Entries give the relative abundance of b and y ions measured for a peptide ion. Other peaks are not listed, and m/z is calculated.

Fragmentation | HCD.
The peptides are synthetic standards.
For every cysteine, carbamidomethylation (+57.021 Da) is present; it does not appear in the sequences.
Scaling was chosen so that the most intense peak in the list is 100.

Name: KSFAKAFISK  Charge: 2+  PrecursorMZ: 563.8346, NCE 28
Mz 998.567 Int 100 [y9]
Mz 234.145 Int 54 [y2]
Mz 499.787 Int 53 [y9²⁺]
Mz 911.535 Int 53 [y8]
Mz 893.524 Int 41 [b8]
Mz 764.466 Int 33 [y7]
Mz 980.556 Int 32 [b9]
Mz 147.113 Int 29 [y1]
Mz 216.134 Int 23 [b2]
Mz 565.334 Int 22 [y5]
Mz 693.429 Int 21 [y6]
Mz 456.271 Int 17 [y8²⁺]
Mz 494.297 Int 13 [y4]
Mz 562.335 Int 13 [b5]
Mz 780.440 Int 13 [b7]
Mz 434.240 Int 12 [b4]
Mz 347.229 Int 10 [y3]
Mz 490.782 Int 9 [b9²⁺]
Mz 633.372 Int 5 [b6]
Mz 363.203 Int 4 [b3]
Mz 447.266 Int 2 [b8²⁺]

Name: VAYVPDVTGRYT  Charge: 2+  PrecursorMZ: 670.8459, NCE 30
Mz 908.447 Int 100 [y8]
Mz 334.176 Int 55 [b3]
Mz 454.727 Int 20 [y8²⁺]
Mz 696.367 Int 10 [y6]
Mz 171.113 Int 8 [b2]
Mz 1007.516 Int 7 [y9]
Mz 433.245 Int 6 [b4]
Mz 597.299 Int 5 [y5]
Mz 120.066 Int 4 [y1]
Mz 811.394 Int 4 [y7]
Mz 1170.579 Int 4 [y10]
Mz 504.261 Int 3 [y9²⁺]
Mz 496.251 Int 2 [y4]
Mz 744.393 Int 1 [b7]

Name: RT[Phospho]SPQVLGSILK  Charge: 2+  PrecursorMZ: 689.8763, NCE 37
Mz 260.197 Int 100 [y2]
Mz 147.113 Int 91 [y1]
Mz 749.334 Int 67 [b6]
Mz 338.122 Int 46 [b2]
Mz 650.266 Int 36 [b5]
Mz 517.334 Int 28 [y5]
Mz 1006.472 Int 22 [b9]
Mz 375.171 Int 20 [b6²⁺]
Mz 630.419 Int 19 [y6]
Mz 460.223 Int 15 [b8²⁺]
Mz 862.418 Int 15 [b7]
Mz 919.440 Int 13 [b8]
Mz 1041.630 Int 13 [y10]
Mz 1119.556 Int 13 [b10]
Mz 460.313 Int 12 [y4]
Mz 954.598 Int 12 [y9]
Mz 373.281 Int 11 [y3]
Mz 431.713 Int 11 [b7²⁺]
Mz 729.487 Int 7 [y7]
Mz 1232.640 Int 7 [b11]
Mz 425.154 Int 5 [b3]
Mz 503.740 Int 5 [b9²⁺]
Mz 522.207 Int 2 [b4]
Mz 857.545 Int 2 [y8]

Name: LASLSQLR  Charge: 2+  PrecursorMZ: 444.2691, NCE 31
Mz 703.410 Int 100 [y6]
Mz 503.294 Int 44 [y4]
Mz 774.447 Int 37 [y7]
Mz 185.128 Int 30 [b2]
Mz 616.378 Int 16 [y5]
Mz 175.119 Int 9 [y1]
Mz 272.160 Int 8 [b3]
Mz 416.262 Int 5 [y3]
Mz 288.203 Int 3 [y2]

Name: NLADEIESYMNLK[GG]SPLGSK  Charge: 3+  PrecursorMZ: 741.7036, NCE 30
Mz 228.134 Int 100 [b2]
Mz 588.335 Int 99 [y6]
Mz 998.488 Int 73 [y17²⁺]
Mz 501.303 Int 63 [y5]
Mz 830.473 Int 54 [y7]
Mz 1057.600 Int 48 [y9]
Mz 291.166 Int 39 [y3]
Mz 1188.641 Int 38 [y10]
Mz 299.171 Int 32 [b3]
Mz 962.970 Int 31 [y16²⁺]
Mz 943.557 Int 27 [y8]
Mz 784.393 Int 26 [y13²⁺]
Mz 840.935 Int 20 [y14²⁺]
Mz 1438.736 Int 20 [y12]
Mz 1351.704 Int 16 [y11]
Mz 719.872 Int 14 [y12²⁺]
Mz 1567.778 Int 12 [y13]
Mz 594.824 Int 11 [y10²⁺]
Mz 905.456 Int 11 [y15²⁺]
Mz 147.113 Int 10 [y1]
Mz 1166.503 Int 10 [b10]
Mz 234.145 Int 9 [y2]
Mz 414.198 Int 9 [b4]
Mz 529.304 Int 7 [y9²⁺]
Mz 472.282 Int 6 [y8²⁺]
Mz 543.241 Int 6 [b5]
Mz 676.356 Int 6 [y11²⁺]
Mz 404.250 Int 4 [y4]
Mz 656.325 Int 3 [b6]
Mz 1035.463 Int 3 [b9]
Mz 415.740 Int 2 [y7²⁺]

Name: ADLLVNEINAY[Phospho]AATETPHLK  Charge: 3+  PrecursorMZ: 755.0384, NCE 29
Mz 755.393 Int 100 [b7]
Mz 300.155 Int 33 [b3]
Mz 413.239 Int 15 [b4]
Mz 825.446 Int 15 [y7]
Mz 494.309 Int 14 [y4]
Mz 595.356 Int 13 [y5]
Mz 967.521 Int 13 [y9]
Mz 1395.630 Int 11 [y12]
Mz 876.404 Int 10 [y15²⁺]
Mz 896.484 Int 9 [y8]
Mz 925.938 Int 9 [y16²⁺]
Mz 724.399 Int 8 [y6]
Mz 1210.550 Int 8 [y10]
Mz 512.308 Int 7 [b5]
Mz 1281.588 Int 7 [y11]
Mz 698.319 Int 5 [y12²⁺]
Mz 982.480 Int 5 [y17²⁺]
Mz 147.113 Int 4 [y1]
Mz 1053.557 Int 3 [b10]
Mz 187.071 Int 2 [b2]
Mz 641.297 Int 2 [y11²⁺]
Mz 260.197 Int 1 [y2]

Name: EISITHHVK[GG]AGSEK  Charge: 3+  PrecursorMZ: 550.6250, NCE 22
Mz 704.371 Int 100 [y12²⁺]
Mz 604.313 Int 22 [y10²⁺]
Mz 243.134 Int 11 [b2]
Mz 660.855 Int 9 [y11²⁺]
Mz 553.789 Int 7 [y9²⁺]
Mz 485.259 Int 3 [y8²⁺]
Mz 752.381 Int 3 [b13²⁺]
Mz 147.113 Int 2 [y1]
Mz 416.730 Int 2 [y7²⁺]
Mz 491.246 Int 2 [y5]
Mz 733.384 Int 2 [y6]
Mz 760.913 Int 2 [y13²⁺]
Mz 330.166 Int 1 [b3]
Mz 832.452 Int 1 [y7]

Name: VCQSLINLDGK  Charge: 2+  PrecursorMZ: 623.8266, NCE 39
Mz 546.288 Int 100 [y5]
Mz 204.134 Int 99 [y2]
Mz 319.161 Int 81 [y3]
Mz 260.106 Int 60 [b2]
Mz 659.372 Int 56 [y6]
Mz 859.488 Int 50 [y8]
Mz 432.245 Int 48 [y4]
Mz 772.456 Int 24 [y7]
Mz 147.113 Int 16 [y1]
Mz 987.547 Int 11 [y9]
Mz 388.165 Int 6 [b3]
Mz 475.197 Int 4 [b4]
Mz 588.281 Int 1 [b5]

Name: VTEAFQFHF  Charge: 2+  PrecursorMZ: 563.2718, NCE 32
Mz 303.145 Int 100 [y2]
Mz 925.420 Int 60 [y7]
Mz 796.378 Int 58 [y6]
Mz 201.123 Int 49 [b2]
Mz 725.341 Int 42 [y5]
Mz 450.214 Int 41 [y3]
Mz 1026.468 Int 35 [y8]
Mz 578.272 Int 20 [y4]
Mz 330.166 Int 5 [b3]
Mz 363.174 Int 5 [y5²⁺]
Mz 401.203 Int 5 [b4]
Mz 513.738 Int 3 [y8²⁺]
Mz 166.086 Int 2 [y1]

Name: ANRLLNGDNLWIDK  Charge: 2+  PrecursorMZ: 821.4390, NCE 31
Mz 1081.575 Int 100 [b10]
Mz 262.140 Int 89 [y2]
Mz 1267.654 Int 69 [b11]
Mz 375.224 Int 56 [y3]
Mz 854.448 Int 47 [b8]
Mz 147.113 Int 44 [y1]
Mz 968.491 Int 40 [b9]
Mz 561.303 Int 35 [y4]
Mz 1380.738 Int 32 [b12]
Mz 1495.765 Int 32 [b13]
Mz 541.291 Int 25 [b10²⁺]
Mz 634.331 Int 24 [b11²⁺]
Mz 484.749 Int 18 [b9²⁺]
Mz 788.430 Int 18 [y6]
Mz 682.399 Int 13 [b6]
Mz 568.357 Int 12 [b5]
Mz 342.188 Int 10 [b3]
Mz 1074.521 Int 7 [y9]
Mz 674.387 Int 6 [y5]
Mz 960.479 Int 6 [y8]
Mz 1300.690 Int 6 [y11]
Mz 455.272 Int 5 [b4]
Mz 1187.605 Int 5 [y10]
Mz 739.421 Int 4 [b7]
Mz 690.873 Int 3 [b12²⁺]
Mz 728.899 Int 3 [y12²⁺]
Mz 748.386 Int 3 [b13²⁺]
Mz 186.087 Int 2 [b2]
Mz 903.457 Int 2 [y7]
Mz 427.728 Int 1 [b8²⁺]